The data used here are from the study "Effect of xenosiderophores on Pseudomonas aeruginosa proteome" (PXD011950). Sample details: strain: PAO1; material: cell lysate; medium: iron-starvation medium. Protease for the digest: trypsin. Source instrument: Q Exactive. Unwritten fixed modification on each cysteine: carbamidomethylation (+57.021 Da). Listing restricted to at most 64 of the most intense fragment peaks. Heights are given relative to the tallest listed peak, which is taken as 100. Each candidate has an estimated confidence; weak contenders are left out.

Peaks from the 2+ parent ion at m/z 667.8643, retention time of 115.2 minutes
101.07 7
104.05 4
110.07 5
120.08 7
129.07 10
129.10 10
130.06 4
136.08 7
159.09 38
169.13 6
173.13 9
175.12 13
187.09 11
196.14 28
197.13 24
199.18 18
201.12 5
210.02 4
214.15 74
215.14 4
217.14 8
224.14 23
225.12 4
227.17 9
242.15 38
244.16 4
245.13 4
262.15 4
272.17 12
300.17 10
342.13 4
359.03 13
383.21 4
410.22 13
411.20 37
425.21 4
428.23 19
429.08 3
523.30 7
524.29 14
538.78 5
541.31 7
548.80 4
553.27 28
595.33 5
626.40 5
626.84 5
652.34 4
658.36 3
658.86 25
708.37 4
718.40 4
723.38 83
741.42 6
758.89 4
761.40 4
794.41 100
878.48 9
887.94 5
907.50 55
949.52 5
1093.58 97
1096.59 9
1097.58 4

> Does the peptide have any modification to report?
Nope.

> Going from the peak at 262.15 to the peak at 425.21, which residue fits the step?
The match is tyrosine (Y): gap 163.06, residue mass 163.06.

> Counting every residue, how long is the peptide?
Residues: 12.

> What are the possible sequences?
QIWLAGLGAYSR
How sure: 99%
Not ruled out: nothing close

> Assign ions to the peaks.
y8 (794.41) | y10 (1093.58) | y7 (723.38) | a2 (214.15) | y9 (907.50) | b2 (242.15) | imm W (159.09) | b3-NH3 (411.20) | y5 (553.27) | parent-H2O++ (658.86) | b2-H2O (224.14) | b3 (428.23) | b4-NH3 (524.29) | y1 (175.12) | b3-H2O (410.22) | int(IW-CO) (272.17) | int(AG) (129.07) | int(IW) (300.17) | a1 (101.07) | imm Y (136.08) | b4-H2O (523.30) | b4 (541.31) | y10-NH3++ (538.78) | b5-NH3 (595.33) | y3 (425.21) | b2-NH3 (225.12) | b6-NH3 (652.34) | y2 (262.15) | y2-NH3 (245.13)

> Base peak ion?
It is y8 at m/z 794.41: the last 8 residues (AGLGAYSR), charge 1+.

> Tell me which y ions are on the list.
y1, y2, y3, y5, y7, y8, y9 and y10.